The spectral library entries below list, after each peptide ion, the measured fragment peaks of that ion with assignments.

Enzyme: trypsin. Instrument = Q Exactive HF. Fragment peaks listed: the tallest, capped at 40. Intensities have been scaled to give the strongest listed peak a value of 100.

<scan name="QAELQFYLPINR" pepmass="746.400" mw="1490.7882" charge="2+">
<Mz>101.07 120.08 129.10 136.07 147.11 155.08 159.09 169.13 175.12 182.09 192.07 197.13 200.10 210.02 217.14 224.04 240.04 242.15 259.09 311.13 312.12 326.17 329.14 354.16 372.17 425.20 443.21 486.26 499.30 612.38 656.40 737.40 737.89 775.44 922.51 1033.53 1050.57 1095.60 1163.64 1292.68</Mz>
<h>19 23 26 20 23 22 18 39 35 21 27 26 21 21 18 100 27 16 18 22 20 17 37 38 38 28 25 16 97 34 33 30 17 67 84 17 53 17 30 18</h>
<label>"a1" "F immonium" "" "Y immonium" "" "" "" "" "y1" "b2-H2O" "" "" "b2" "" "" "" "" "int LQ" "" "b3-H2O" "b3-NH3" "" "b3" "" "" "b4-NH3" "" "" "y4" "y5" "" "precursor-H2O(2+)" "precursor-NH3(2+)" "y6" "y7" "y8-NH3" "y8" "" "y9" "y10"</label>
</scan>
Confidence: 0.99

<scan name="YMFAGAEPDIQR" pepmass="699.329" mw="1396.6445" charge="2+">
<Mz>110.07 120.08 129.10 136.08 147.11 159.09 167.06 174.09 175.12 191.12 192.07 210.02 219.11 223.15 224.04 225.10 226.04 239.09 251.12 251.15 267.12 276.13 295.11 296.11 299.06 300.06 303.18 324.16 416.26 442.18 611.31 628.34 757.38 826.47 828.42 885.44 956.48 1073.57 1103.54 1148.65</Mz>
<h>16 45 19 39 10 18 6 6 29 15 31 9 92 9 41 15 6 17 8 7 97 8 66 8 7 8 7 9 41 17 10 89 23 6 19 100 69 7 67 7</h>
<label>"" "F immonium" "" "Y immonium" "" "" "" "" "y1" "int FA-CO" "" "" "int FA" "" "" "" "" "" "" "" "a2" "int FAG" "b2" "" "" "" "y2" "" "y3" "b3" "y5-NH3" "y5" "y6" "" "y7" "y8" "y9" "" "y10" ""</label>
</scan>
Confidence: 0.99

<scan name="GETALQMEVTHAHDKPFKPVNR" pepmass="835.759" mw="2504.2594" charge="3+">
<Mz>159.08 173.09 175.12 185.13 187.07 192.07 242.15 270.11 279.08 288.12 291.08 297.09 309.09 341.14 359.16 429.25 444.24 472.24 485.28 493.30 532.81 533.31 654.86 673.01 723.39 773.91 823.45 857.50 887.97 953.49 985.59 1008.51 1009.01 1017.52 1064.61 1065.61 1074.06 1100.61 1109.58 1237.68</Mz>
<h>10 7 10 7 23 100 7 24 21 25 10 7 11 30 20 7 7 11 24 10 22 24 7 7 9 16 12 35 23 45 24 13 32 27 56 86 21 9 9 10</h>
<label>"a2" "int TA" "y1" "int AL" "b2" "" "int LQ" "b3-H2O" "" "b3" "" "" "" "b4-H2O" "b4" "y7(2+)" "a5" "b5" "y4" "y8(2+)" "" "" "y11(2+)" "" "y12(2+)" "y13(2+)" "y14(2+)" "y7" "y15(2+)" "y16(2+)" "y8" "y17-H2O(2+)" "y17-NH3(2+)" "y17(2+)" "" "" "y18(2+)" "y9" "y19(2+)" "y10"</label>
</scan>
Confidence: 0.99

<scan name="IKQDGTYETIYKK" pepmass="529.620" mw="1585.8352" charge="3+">
<Mz>101.07 102.05 129.10 130.09 136.08 147.11 175.12 187.14 210.29 215.14 227.07 240.13 242.18 244.09 257.20 265.12 275.21 292.16 293.11 367.12 370.24 372.19 380.70 382.22 385.13 438.27 512.25 551.35 625.32 643.34 652.40 655.82 664.33 664.82 737.37 763.42 781.44 806.40 944.50 1102.56</Mz>
<h>3 9 100 8 58 13 6 7 8 3 3 4 5 3 3 4 12 17 4 4 3 4 4 3 5 24 3 9 4 8 21 3 5 9 5 6 12 4 8 4</h>
<label>"Q immonium" "E immonium" "y1-H2O" "y1-NH3" "Y immonium" "y1" "" "int TI-CO" "" "int TI" "" "" "b2" "int QD" "y2-H2O" "int TY" "y2" "int YK" "int YE" "" "b3" "int KQD" "" "y6-H2O(2+)" "" "y3" "" "y4" "b6-H2O" "b6" "y5" "" "y11-H2O(2+)" "y11-NH3(2+)" "y12(2+)" "y6-H2O" "y6" "b7" "y7" ""</label>
</scan>
Confidence: 0.99